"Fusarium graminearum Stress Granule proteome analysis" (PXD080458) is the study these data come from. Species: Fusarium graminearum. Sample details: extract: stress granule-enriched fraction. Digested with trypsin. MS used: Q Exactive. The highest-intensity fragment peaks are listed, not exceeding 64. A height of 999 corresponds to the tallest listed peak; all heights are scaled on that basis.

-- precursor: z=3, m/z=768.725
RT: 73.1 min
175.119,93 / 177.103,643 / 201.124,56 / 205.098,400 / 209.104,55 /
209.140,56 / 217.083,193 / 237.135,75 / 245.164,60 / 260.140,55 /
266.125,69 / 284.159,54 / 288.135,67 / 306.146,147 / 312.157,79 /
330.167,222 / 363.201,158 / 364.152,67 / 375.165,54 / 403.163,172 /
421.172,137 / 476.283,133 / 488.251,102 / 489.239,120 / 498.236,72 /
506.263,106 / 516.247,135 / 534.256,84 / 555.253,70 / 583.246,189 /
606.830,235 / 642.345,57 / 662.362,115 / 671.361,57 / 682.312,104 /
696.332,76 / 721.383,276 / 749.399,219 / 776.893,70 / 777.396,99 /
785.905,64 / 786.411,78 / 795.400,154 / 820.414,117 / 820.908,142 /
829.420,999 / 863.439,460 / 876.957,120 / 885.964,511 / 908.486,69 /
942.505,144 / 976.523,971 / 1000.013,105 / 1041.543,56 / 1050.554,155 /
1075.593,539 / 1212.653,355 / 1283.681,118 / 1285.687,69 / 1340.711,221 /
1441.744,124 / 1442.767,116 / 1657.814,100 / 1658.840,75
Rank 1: GFTDLLSETGAHVLNSWLSTR [firm]
Molecular formula: C102H158N28O33
Matched intensity: 87%
Protein: Elongation factor 1-beta (FUG_LOCUS257877, A0A2H3FTD3)
Location: 2-22
Taxon: Gibberella zeae
Neutral mass: 2303.153 Da
Order not shown by the fragments: G1-F2, E8-T9, S19-T20
Annotation: 175.119: y1, 177.103: a2, 201.124: internal LS, 205.098: b2, 209.104: internal AH, 209.140: internal HV-28, 217.083: internal TD, 237.135: internal HV, 266.125: internal GAH, 288.135: b3-18, 306.146: b3, 312.157: internal TDL-18, 330.167: internal TDL, 363.201: y3, 364.152: internal FTD, 403.163: b4-18, 421.172: b4, 476.283: y4, 488.251: internal WLST, 506.263: a5, 516.247: b5-18, 534.256: b5, 606.830: y10^2, 642.345: y11^2, 662.362: y5, 721.383: b14^2, 749.399: y6, 776.893: y14-18^2, 777.396: y14-17^2, 785.905: y14^2, 786.411: y14^2 13C, 820.414: y15-18^2, 820.908: y15-17^2, 829.420: y15^2, 863.439: y7, 876.957: y16-18^2, 885.964: y16^2, 942.505: y17^2, 976.523: y8, 1000.013: y18^2, 1041.543: y19-18^2, 1050.554: y19^2, 1075.593: y9, 1212.653: y10, 1283.681: y11, 1340.711: y12, 1441.744: b14, 1657.814: y15